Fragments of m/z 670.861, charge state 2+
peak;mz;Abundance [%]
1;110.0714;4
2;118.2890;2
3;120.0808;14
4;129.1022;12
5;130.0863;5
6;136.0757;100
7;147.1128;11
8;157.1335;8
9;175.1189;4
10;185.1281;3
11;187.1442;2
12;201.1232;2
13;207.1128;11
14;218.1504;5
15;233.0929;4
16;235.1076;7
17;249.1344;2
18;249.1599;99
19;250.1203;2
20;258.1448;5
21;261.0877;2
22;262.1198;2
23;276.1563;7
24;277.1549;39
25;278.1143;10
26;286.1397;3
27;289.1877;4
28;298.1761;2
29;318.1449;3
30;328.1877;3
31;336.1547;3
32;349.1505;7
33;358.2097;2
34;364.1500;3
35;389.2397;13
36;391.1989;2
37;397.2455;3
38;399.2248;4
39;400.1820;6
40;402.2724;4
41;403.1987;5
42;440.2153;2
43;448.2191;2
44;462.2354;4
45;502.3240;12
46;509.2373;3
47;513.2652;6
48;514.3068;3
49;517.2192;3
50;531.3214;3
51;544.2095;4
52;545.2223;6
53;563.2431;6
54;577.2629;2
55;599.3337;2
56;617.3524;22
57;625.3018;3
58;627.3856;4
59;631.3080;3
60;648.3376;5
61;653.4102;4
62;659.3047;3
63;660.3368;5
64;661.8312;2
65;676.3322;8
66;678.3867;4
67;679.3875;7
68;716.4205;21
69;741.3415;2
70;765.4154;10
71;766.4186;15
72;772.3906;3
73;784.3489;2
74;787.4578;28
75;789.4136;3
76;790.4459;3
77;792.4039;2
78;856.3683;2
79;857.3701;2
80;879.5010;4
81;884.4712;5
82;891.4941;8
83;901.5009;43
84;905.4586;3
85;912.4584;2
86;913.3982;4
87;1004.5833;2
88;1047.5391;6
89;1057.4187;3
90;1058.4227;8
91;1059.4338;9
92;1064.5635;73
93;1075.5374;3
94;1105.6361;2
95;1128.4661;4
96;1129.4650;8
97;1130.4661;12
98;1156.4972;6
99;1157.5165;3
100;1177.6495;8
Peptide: YLYNAVDIIEK
Certainty: confident, 99%
Intensity explained: 63% | Bonds covered: 10 of 10 | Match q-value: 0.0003 | Source protein: Butyryl-CoA dehydrogenase (Celly_2543, F0RIL6) | Protein positions: 539-549 | Neutral mass: 1339.707 Da | Cleavage: one end was not made by the enzyme | Order not fixed by the main ion series: none
Fragment ions: {"y1-H2O": 129.10, "y1-NH3": 130.09, "immonium Y": 136.08, "y1": 147.11, "a2": 249.16, "int YN-CO": 250.12, "y2-H2O": 258.14, "y2": 276.16, "b2": 277.15, "int YN": 278.11, "int AVD": 286.14, "int VDI": 328.19, "int YNA": 349.15, "y3": 389.24, "int LYN": 391.20, "int AVDI": 399.22, "int NAVD": 400.18, "b3": 440.22, "int YNAV": 448.22, "int LYNA": 462.24, "y4": 502.32, "y5": 617.35, "b5": 625.30, "y6": 716.42, "y7": 787.46, "y8-NH3": 884.47, "y8": 901.50, "y9": 1064.56, "y10": 1177.65}

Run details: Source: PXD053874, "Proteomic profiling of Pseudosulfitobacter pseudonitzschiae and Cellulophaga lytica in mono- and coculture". The study's record names Cellulophaga lytica and Pseudosulfitobacter pseudonitzschiae. Experimental condition: material: cells from agar colonies; medium: RMAR agar (1.2% agar). Proteolysis was carried out with trypsin. Fragmentation: HCD; instrument: Orbitrap Exploris 480.